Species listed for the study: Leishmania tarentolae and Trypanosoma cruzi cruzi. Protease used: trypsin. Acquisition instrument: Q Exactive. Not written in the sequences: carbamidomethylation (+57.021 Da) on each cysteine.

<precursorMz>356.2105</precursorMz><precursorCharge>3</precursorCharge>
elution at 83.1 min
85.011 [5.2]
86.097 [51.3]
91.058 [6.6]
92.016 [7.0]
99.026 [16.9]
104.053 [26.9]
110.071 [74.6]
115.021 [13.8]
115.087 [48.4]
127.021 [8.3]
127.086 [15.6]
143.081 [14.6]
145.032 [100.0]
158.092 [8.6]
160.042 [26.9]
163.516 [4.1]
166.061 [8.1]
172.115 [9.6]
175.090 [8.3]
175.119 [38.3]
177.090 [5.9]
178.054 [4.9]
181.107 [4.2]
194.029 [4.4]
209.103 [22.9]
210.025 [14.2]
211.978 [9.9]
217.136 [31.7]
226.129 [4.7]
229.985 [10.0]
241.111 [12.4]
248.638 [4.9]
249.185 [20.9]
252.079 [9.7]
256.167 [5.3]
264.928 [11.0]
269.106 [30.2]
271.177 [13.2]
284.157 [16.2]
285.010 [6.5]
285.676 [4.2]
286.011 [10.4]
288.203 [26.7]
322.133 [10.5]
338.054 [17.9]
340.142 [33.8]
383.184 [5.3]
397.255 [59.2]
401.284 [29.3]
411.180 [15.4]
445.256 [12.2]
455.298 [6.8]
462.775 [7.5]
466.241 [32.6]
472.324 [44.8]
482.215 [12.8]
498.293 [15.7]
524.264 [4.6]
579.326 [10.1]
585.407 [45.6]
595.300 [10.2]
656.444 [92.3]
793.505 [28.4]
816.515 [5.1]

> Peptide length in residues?
10 residues.

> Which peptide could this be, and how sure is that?
  AAMHALALLR, probable, 90%
  AAMHALAILR, outside chance, 5%

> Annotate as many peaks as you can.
[(86.097, "immonium L/I"), (104.053, "immonium M"), (110.071, "immonium H"), (115.087, "a2"), (143.081, "b2"), (158.092, "y1-NH3"), (175.119, "y1"), (181.107, "internal HA-CO"), (209.103, "internal HA"), (241.111, "internal MH-CO"), (256.167, "internal ALA"), (269.106, "internal MH"), (271.177, "y2-NH3"), (288.203, "y2"), (340.142, "internal AMH"), (383.184, "a4"), (397.255, "y7^2+"), (401.284, "y3"), (411.180, "b4"), (455.298, "y4-NH3"), (462.775, "y8^2+"), (472.324, "y4"), (482.215, "b5"), (498.293, "y9^2+"), (585.407, "y5"), (595.300, "b6"), (656.444, "y6"), (793.505, "y7")]

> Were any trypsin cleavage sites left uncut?
None were missed.

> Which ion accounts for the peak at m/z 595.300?
The peak at m/z 595.300 is b6: the first 6 residues (AAMHAL), charge 1+.

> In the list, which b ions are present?
b2, b4, b5 and b6.